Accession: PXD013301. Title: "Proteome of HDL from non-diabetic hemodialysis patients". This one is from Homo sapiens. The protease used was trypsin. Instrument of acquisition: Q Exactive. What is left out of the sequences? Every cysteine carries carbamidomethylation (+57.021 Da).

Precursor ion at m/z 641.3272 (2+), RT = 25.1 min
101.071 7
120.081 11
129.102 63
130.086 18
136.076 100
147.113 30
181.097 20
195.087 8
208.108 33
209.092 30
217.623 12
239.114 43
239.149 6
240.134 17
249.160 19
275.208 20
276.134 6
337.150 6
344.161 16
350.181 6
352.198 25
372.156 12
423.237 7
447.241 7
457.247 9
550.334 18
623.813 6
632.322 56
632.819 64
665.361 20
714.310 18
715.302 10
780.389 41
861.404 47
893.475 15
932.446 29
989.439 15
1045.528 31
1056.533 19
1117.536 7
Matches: {"QPYLDDFQKK": 0.99}
Modifications: none
Elemental formula: C59H88N14O18
Intensity explained: 66%
Cleavages seen: 7 of 9
Source protein: Apolipoprotein A-I (APOA1, P02647)
Location: 122-131
Protein's organism: Homo sapiens
Neutral mass: 1280.640 Da
Stretches of unproven order: Q1-P2, F7-Q8
Ions assigned: [(136.076, "Imm-Y"), (632.819, "p-NH3++"), (129.102, "y1-H2O"), (632.322, "p-H2O++"), (780.389, "y6"), (208.108, "b2-H2O"), (147.113, "y1"), (209.092, "b2-NH3"), (275.208, "y2"), (665.361, "y5"), (1056.533, "y8"), (714.310, "b6-H2O"), (550.334, "y4"), (130.086, "y1-NH3"), (893.475, "y7"), (989.439, "b8-H2O"), (372.156, "b3-NH3"), (120.081, "Imm-F"), (1117.536, "b9-H2O"), (447.241, "y7++"), (101.071, "a1"), (276.134, "internal-FQ")]